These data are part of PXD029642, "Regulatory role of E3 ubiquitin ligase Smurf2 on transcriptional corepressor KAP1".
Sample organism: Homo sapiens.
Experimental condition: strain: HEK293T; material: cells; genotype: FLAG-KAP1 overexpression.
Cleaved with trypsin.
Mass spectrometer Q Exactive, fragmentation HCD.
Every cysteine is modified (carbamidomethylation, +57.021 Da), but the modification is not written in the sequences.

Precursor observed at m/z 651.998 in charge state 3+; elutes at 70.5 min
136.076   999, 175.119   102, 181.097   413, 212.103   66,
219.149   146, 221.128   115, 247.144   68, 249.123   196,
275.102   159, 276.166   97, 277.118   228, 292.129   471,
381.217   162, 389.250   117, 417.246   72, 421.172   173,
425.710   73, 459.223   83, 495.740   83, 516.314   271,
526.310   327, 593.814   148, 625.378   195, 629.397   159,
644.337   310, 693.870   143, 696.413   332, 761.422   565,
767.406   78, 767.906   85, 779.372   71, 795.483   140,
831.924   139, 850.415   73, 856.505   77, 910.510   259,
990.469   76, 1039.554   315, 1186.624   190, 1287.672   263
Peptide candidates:
1. YQEFVTFEDVAVHLTR | 99%
Modifications: none
Molecular formula: C90H132N22O27
Share of listed intensity explained: 72%
Measured neutral mass: 1952.972 Da
Interpreted peaks: 136.08 -> Y immonium, 175.12 -> y1, 219.15 -> internal-FV-CO, 221.13 -> internal-TF-CO, 247.14 -> internal-FV, 249.12 -> internal-TF, 275.10 -> b2-NH3, 276.17 -> y2, 277.12 -> internal-EF, 292.13 -> b2, 389.25 -> y3, 421.17 -> b3, 526.31 -> y4, 593.81 -> y10 2+, 625.38 -> y5, 644.34 -> y11 2+, 693.87 -> y12 2+, 696.41 -> y6, 767.41 -> y13 2+, 767.91 -> y13 2+ iso1, 795.48 -> y7, 831.92 -> y14 2+, 910.51 -> y8, 1039.55 -> y9, 1186.62 -> y10, 1287.67 -> y11